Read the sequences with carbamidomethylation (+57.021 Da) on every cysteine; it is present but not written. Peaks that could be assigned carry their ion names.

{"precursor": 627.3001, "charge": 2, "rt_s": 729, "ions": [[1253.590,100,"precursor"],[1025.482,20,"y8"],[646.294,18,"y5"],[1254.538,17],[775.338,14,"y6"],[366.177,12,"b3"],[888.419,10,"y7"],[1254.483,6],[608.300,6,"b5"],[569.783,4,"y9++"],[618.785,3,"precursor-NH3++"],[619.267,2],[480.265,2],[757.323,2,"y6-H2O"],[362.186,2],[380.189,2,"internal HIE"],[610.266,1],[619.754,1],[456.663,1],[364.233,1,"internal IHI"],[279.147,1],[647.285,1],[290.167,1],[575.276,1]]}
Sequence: DIHIEPMENR (almost certain, 99%)
PTMs: none
Formula: C52H84N16O18S
Monoisotopic mass: 1252.5870 Da
Mass error: -1.1 ppm
Explained intensity: 84%
Backbone bonds with an ion: 5 of 9
Source protein: Type II secretion system protein E (Amuc_1586, B2ULL9)
Precursor neutral mass: 1252.586 Da
Order taken from the database: P6-R10

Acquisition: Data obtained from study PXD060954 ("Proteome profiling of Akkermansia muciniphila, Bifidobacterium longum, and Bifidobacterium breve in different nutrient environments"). The sample derives from Akkermansia muciniphila ATCC BAA-835. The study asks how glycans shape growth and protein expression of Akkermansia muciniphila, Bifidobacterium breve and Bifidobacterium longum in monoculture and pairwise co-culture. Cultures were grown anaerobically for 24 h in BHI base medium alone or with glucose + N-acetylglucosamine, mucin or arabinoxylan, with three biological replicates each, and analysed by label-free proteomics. Cell pellets lysed in 8 M urea, reduced, FASP alkylation and trypsin digestion, C18 ZipTip desalting; nanoElute C18 (25 cm Aurora) separation on a timsTOF Pro in positive DDA-PASEF mode; spectral counting (NSAF) quantification. Recorded for this sample: strain: ATCC BAA-835; treatment: monoculture; medium: BHI base medium; material: cell pellet; time: 24 h. Protease: trypsin. The mass spectrometer used for acquisition was timsTOF Pro.